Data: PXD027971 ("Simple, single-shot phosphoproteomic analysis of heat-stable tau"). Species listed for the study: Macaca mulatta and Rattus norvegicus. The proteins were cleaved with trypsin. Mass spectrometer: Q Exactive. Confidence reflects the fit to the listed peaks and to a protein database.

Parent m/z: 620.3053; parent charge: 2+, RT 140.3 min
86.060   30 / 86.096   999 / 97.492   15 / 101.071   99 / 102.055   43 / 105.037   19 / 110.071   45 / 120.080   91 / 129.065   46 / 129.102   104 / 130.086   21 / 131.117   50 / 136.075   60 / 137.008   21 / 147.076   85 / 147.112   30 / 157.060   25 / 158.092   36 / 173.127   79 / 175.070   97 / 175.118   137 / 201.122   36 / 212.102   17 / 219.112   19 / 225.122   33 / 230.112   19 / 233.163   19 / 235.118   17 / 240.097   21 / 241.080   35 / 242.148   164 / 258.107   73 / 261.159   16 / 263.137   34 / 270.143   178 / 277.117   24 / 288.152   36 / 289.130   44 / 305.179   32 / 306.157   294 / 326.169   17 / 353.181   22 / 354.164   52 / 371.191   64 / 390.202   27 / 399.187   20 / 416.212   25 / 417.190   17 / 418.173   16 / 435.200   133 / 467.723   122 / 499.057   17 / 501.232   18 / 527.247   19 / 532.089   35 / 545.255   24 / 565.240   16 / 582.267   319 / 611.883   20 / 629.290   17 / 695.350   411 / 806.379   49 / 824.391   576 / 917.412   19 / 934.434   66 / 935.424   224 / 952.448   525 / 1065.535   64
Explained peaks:
86.10: Imm-L/I
101.07: Imm-Q
102.06: Imm-E
120.08: Imm-F
147.08: a_2
157.06: b_2-H2O
158.09: y_1-NH3
173.13: internal SI-CO
175.07: b_2
175.12: y_1
201.12: internal SI
230.11: internal QE-CO
233.16: internal LF-CO
240.10: internal QE-H2O
242.15: internal IQ
258.11: internal QE
261.16: internal LF
270.14: b_3-H2O
277.12: internal FE
288.15: b_3
289.13: y_2-NH3
306.16: y_2
353.18: internal IQE-H2O
371.19: internal IQE
390.20: internal ELF
399.19: b_4-NH3
416.21: b_4
417.19: y_3-H2O
418.17: y_3-NH3
435.20: y_3
467.72: y_7-H2O 2+
527.25: b_5-H2O
545.26: b_5
565.24: y_4-NH3
582.27: y_4
695.35: y_5
806.38: y_6-H2O
824.39: y_6
917.41: b_8-NH3
935.42: y_7-NH3
952.45: y_7
1065.54: y_8
Best hit: SSIQELFEMR - confident, 99%
Mods: none
Precursor error: -0.4 ppm
Order not shown by the fragments: none